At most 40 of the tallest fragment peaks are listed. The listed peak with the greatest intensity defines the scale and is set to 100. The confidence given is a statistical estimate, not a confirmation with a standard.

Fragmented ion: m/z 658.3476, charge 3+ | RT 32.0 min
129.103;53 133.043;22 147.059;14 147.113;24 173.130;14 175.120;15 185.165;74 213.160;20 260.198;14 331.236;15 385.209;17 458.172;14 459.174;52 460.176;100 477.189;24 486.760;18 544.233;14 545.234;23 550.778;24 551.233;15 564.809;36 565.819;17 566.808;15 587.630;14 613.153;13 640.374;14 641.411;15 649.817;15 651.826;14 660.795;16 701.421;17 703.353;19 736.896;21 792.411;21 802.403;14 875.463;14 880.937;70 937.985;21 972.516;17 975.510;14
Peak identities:
- 147.113: y1
- 260.198: y2
- 331.236: y3
- 701.421: y6
- 875.463: y7
- 972.516: y8
- 486.760: y8(2+)
- 736.896: y13(2+)
- 880.937: y15(2+)
- 587.630: y15(3+)
- 213.160: b2
- 129.103: y1-H2O
- 792.411: y14-NH3(2+)
- 185.165: a2
- 133.043: immonium C(cam)
Candidate peptides:
  VLC[+57.0215]QGLKDSPC[+71.0371]QLEALK: probable
Calculated mass: 1972.0122 Da
Precursor mass error: +4.5 ppm
Share of listed intensity explained: 43%
Bond coverage: 8 of 16
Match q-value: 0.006
From protein: Ribonuclease inhibitor (RNH1, P13489)
Protein positions: 189-205
Order not shown by the fragments: V1-L2, C3-Q4, G5-S9, Q12-E14

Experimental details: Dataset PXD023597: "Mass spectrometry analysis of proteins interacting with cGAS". This one is from Homo sapiens. Experimental condition: strain: HEK293A; material: cell lysate immunoprecipitate; extract: S-protein agarose pull-down, SDS-PAGE gel slices, trypsin digest. Digestion was done with trypsin. Spectra from LTQ Orbitrap Elite, fragmentation method HCD.